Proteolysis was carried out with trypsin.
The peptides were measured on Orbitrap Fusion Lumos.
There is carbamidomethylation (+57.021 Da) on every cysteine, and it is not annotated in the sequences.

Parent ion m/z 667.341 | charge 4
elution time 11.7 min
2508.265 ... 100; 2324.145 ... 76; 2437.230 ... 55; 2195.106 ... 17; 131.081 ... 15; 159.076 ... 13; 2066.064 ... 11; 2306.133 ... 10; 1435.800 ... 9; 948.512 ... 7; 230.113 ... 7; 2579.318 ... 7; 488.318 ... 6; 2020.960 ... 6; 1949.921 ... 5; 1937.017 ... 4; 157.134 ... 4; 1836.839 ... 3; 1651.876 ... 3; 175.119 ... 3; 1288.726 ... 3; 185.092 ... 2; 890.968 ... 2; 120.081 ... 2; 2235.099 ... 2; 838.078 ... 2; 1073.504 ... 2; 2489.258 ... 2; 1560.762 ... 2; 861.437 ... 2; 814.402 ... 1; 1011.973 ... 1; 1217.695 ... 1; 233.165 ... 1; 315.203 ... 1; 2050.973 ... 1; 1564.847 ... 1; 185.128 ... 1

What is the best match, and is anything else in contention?
SAAIEEERESEFALRPTFDLTVR, 99%

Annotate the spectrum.
120.08 Imm-F
131.08 a2
157.13 int. AI-CO
159.08 b2
175.12 y1
185.13 int. AI
230.11 b3
488.32 y4
890.97 y15^2
948.51 y8
1217.70 y10
1288.73 y11
1435.80 y12
1564.85 y13
1651.88 y14
1937.02 y16
2066.06 y17
2195.11 y18
2306.13 y19-H2O
2324.15 y19
2437.23 y20
2508.27 y21
2579.32 y22

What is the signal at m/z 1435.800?
m/z 1435.800 is labelled y12, which refers to the last 12 residues (FALRPTFDLTVR), charge 1+.

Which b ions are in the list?
b2 and b3.

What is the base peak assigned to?
m/z 2508.265 represents y21, namely the last 21 residues (AIEEERESEFALRPTFDLTVR), charge 1+.